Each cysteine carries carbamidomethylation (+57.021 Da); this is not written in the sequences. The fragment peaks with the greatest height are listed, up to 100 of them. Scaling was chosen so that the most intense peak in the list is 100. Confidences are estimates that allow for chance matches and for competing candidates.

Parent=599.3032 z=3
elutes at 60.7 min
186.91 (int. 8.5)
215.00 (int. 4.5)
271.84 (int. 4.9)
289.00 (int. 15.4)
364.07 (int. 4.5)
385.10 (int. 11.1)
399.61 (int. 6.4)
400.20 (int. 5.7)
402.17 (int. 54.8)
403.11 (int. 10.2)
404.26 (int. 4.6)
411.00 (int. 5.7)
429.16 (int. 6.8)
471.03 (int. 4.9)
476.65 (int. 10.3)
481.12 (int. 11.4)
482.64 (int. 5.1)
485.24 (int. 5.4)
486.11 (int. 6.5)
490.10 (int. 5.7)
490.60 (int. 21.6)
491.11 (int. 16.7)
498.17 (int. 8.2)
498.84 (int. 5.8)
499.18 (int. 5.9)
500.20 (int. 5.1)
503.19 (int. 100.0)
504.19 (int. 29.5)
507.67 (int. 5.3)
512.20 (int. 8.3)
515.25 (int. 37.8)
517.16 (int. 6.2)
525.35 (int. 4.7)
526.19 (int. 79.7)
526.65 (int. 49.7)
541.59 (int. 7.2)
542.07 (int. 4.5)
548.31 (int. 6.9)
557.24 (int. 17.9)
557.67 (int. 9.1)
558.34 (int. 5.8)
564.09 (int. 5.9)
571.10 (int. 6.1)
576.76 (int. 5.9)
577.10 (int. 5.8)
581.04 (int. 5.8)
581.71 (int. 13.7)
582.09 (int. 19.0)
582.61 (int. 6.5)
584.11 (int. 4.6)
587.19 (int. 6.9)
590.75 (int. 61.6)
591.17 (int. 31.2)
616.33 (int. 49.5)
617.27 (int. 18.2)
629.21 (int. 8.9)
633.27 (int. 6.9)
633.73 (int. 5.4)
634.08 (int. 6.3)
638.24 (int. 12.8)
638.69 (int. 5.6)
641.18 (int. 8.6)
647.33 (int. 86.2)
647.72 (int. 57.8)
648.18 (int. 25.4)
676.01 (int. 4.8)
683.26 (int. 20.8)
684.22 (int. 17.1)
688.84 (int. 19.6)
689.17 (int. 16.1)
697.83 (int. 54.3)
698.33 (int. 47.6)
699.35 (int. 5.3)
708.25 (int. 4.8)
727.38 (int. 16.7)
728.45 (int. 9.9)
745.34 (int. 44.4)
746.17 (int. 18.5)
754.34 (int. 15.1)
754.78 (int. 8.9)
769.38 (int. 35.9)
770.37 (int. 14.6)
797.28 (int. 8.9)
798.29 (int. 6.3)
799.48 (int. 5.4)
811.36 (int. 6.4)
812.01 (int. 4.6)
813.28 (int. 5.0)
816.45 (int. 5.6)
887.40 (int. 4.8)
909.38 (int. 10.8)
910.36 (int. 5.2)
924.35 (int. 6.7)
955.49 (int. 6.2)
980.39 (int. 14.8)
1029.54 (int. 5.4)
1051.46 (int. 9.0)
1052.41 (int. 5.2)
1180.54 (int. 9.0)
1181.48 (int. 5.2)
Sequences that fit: {"SDPHFVPEAAELTINR": "99%"}
Formula: C79H122N22O26
Calculated monoisotopic mass: 1794.8901 Da
Explained intensity: 56%
Cleavages seen: 11 of 15
Neutral mass: 1794.888 Da
Stretches of unproven order: S1-D2, P3-F5, P7-E8
Annotation:
| m/z | ion |
|---|---|
| 289.00 | y2 |
| 402.17 | y3 |
| 503.19 | y4 |
| 616.33 | y5 |
| 745.34 | y6 |
| 816.45 | y7 |
| 887.40 | y8 |
| 557.24 | y10²⁺ |
| 797.28 | y14²⁺ |
| 584.11 | b5 |
| 683.26 | b6 |
| 909.38 | b8 |
| 980.39 | b9 |
| 490.60 | b9²⁺ |
| 1051.46 | b10 |
| 526.19 | b10²⁺ |
| 1180.54 | b11 |
| 590.75 | b11²⁺ |
| 647.33 | b12²⁺ |
| 697.83 | b13²⁺ |
| 754.34 | b14²⁺ |
| 811.36 | b15²⁺ |
| 385.10 | y3-NH3 |
| 485.24 | y4-H2O |
| 727.38 | y6-H2O |
| 581.71 | b11-H2O²⁺ |
| 638.24 | b12-H2O²⁺ |
| 688.84 | b13-H2O²⁺ |
| 403.11 | y3 M+1 |
| 504.19 | y4 M+1 |
| 617.27 | y5 M+1 |
| 728.45 | y6-H2O M+1 |
| 746.17 | y6 M+1 |
| 910.36 | b8 M+1 |
| 1052.41 | b10 M+1 |
| 1181.48 | b11 M+1 |

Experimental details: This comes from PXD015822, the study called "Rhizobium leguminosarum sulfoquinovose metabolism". Sample: Rhizobium cf. leguminosarum. Conditions of this sample: material: whole cell lysate; treatment: sulfoquinovose. Peptides were produced with trypsin as the protease. MS2 spectra: CID, acquired on LTQ Orbitrap Elite. The fragment scans are low resolution (about ±0.5 m/z).